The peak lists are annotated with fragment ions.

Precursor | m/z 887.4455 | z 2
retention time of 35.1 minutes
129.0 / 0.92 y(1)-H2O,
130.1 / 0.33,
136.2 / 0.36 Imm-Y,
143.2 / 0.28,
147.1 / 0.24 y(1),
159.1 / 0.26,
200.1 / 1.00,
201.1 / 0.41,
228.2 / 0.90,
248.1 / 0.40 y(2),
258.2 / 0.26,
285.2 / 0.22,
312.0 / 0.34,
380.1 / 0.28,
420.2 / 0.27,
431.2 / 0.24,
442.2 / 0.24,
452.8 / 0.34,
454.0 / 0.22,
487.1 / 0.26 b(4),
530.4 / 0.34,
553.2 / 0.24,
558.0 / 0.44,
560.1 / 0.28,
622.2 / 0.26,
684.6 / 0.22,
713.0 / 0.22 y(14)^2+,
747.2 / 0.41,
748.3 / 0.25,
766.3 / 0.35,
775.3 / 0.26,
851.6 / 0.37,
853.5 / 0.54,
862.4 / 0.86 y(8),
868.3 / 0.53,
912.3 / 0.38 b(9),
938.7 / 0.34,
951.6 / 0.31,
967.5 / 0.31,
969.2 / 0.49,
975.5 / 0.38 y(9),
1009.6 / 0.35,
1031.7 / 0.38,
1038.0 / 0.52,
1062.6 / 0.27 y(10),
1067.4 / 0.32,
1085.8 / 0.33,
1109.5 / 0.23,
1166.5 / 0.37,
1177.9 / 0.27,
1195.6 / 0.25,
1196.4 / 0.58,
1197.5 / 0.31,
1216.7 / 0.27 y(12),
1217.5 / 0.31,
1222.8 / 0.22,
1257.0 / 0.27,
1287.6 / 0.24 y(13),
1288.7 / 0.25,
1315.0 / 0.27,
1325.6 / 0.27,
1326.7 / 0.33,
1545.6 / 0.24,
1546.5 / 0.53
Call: FSDHAGPSIPPAVSYTK (prob. 0.99)
PTMs: none
Calculated mass: 1772.8733 Da
Error: +1.7 ppm
Protein match: Serine/threonine-protein kinase MARK1 (Mark1, Q8VHJ5)
Protein's organism: Mus musculus
Residues the ladder does not order: F1-D3, G6-P7, P10-Y15

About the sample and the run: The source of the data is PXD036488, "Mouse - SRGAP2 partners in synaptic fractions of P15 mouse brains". The sample comes from Mus musculus. Proteins were cut into peptides with trypsin. How were the spectra acquired? On Orbitrap Fusion, using HCD. Fragments were measured at unit resolution, so match them within 0.5 m/z.